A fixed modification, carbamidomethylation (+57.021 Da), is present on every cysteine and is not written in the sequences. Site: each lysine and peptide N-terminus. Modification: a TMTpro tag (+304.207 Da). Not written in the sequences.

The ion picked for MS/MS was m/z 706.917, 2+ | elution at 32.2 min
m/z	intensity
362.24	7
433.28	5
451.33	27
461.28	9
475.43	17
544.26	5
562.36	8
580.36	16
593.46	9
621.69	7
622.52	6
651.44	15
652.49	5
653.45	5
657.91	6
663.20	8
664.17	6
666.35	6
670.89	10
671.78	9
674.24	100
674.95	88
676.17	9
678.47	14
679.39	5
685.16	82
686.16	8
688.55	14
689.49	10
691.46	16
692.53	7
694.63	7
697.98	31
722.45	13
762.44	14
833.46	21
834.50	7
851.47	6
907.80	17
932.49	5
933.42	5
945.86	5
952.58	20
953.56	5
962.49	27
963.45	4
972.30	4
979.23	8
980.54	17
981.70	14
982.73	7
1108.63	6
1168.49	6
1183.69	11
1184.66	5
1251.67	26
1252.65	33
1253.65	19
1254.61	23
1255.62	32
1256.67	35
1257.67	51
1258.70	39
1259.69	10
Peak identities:
451.33  y1 +K
580.36  y2 +E
651.44  y3 +A
722.45  y4 +A
851.47  y5 +E
952.58  y6 +T
362.24  b1 +G
461.28  b2 +V
691.46  b4 +TE
762.44  b5 +A
833.46  b6 +A
962.49  b7 +E
544.26  b3-H2O
697.98  prec-H2O++
652.49  y3 iso1
692.53  b4 iso1
953.56  y6 iso1
963.45  b7 iso1
Interpretation: GVTEAAEK (confidence 99%)
Modified residues: only the fixed ones | Calculated monoisotopic mass: 1411.8168 Da | Backbone bonds with an ion: 7 of 7 | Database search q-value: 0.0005 | Residues whose order the peaks leave open: none

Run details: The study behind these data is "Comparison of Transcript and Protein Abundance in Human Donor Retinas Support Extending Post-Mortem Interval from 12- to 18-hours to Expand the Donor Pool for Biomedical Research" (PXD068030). The sample was obtained from Homo sapiens. The sample: material: retina (macular punch inferior to fovea); mixed in multiplex: post-mortem interval 12 h and 18 h, 7 donors; fraction: high pH fraction 21% acetonitrile. Proteins were subjected to digestion with trypsin. Acquisition details: instrument Orbitrap Eclipse, fragmentation CID. The fragment scans are low resolution (about ±0.5 m/z).